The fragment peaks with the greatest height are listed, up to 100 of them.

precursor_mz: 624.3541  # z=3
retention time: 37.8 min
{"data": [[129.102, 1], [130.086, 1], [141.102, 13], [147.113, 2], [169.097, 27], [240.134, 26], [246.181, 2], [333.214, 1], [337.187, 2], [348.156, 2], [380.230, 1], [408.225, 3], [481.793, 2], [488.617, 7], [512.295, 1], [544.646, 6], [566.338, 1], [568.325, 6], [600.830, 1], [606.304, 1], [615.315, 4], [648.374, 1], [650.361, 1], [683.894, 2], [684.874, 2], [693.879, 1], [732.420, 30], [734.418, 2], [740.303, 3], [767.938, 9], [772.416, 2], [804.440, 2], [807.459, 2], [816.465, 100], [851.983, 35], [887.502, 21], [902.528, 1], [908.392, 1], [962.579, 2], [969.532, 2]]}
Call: PAAPAPAAVRPAAPAASASVK
ID confidence: firm, 99%
Modifications: none
Chemical formula: C83H139N25O24
Calculated mass: 1870.0425 Da
Precursor error: -1.1 ppm
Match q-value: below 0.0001
Protein match: BY PROTMAP: gi|472585966|gb|EMS23508.1| GYF domain containing protein [Rhodosporidium toruloides NP11] gi|647395636|emb|CDR37217.1| RHTO0S02e12134g1_1 [Rhodosporidium toruloides] (FGENESH: predicted gene_5.163, A0A0K3CDT5)
Position in protein: 1052-1072
Neutral mass: 1870.040 Da
Residues whose order the peaks leave open: A8-R10, P11-A18
Assignments: 129.102: y1-H2O; 130.086: y1-NH3; 141.102: a2; 147.113: y1; 169.097: b2; 240.134: b3; 246.181: y2; 333.214: y3; 337.187: b4; 380.230: a5; 408.225: b5; 544.646: y18^3+; 568.325: y19^3+; 648.374: y14^2+; 683.894: y15^2+; 732.420: y16^2+; 767.938: y17^2+; 804.440: b19-H2O^2+; 807.459: y18-H2O^2+; 816.465: y18^2+; 851.983: y19^2+; 887.502: y20^2+; 902.528: b10; 969.532: y11

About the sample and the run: The study's record names Yarrowia lipolytica and Rhodotorula toruloides. Sample conditions: strain: IFO0880; material: cells; method: label-free data-dependent acquisition, Orbitrap Fusion Lumos. Digestion of the proteins employed trypsin. Fragmentation by HCD.